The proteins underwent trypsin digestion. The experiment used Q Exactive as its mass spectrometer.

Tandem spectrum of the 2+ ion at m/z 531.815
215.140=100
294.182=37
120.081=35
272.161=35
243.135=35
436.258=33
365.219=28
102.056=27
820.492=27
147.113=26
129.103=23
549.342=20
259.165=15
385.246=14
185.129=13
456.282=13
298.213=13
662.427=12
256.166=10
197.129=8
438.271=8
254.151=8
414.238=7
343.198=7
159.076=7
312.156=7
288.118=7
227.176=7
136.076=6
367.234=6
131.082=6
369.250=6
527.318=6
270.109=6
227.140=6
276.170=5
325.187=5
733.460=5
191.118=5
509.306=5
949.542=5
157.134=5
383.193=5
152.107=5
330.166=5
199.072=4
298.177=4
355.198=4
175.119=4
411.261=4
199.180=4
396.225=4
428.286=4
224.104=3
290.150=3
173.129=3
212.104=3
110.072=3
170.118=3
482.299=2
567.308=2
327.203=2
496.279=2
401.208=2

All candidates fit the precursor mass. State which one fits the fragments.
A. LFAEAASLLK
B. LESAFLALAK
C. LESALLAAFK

C, LESALLAAFK. For the b and y ions, the match counts are 2 for A, 9 for B and 13 for C.

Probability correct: 99%
Identified fragments:
102.056,imm. E
120.081,imm. F
129.103,y1-H2O
131.082,internal SA-CO
147.113,y1
157.134,internal AL-CO
159.076,internal SA
185.129,internal AL
199.180,internal LL-CO
215.140,a2
227.176,internal LL
243.135,b2
254.151,internal SAL-H2O
256.166,internal LAA
270.109,internal ESA-H2O
272.161,internal SAL
276.170,y2-H2O
288.118,internal ESA
290.150,internal AAF
294.182,y2
298.213,internal ALL
312.156,b3-H2O
330.166,b3
365.219,y3
367.234,y7 2+
369.250,internal ALLA
383.193,b4-H2O
385.246,internal SALL
401.208,b4
436.258,y4
496.279,b5-H2O
549.342,y5
662.427,y6
733.460,y7
820.492,y8
949.542,y9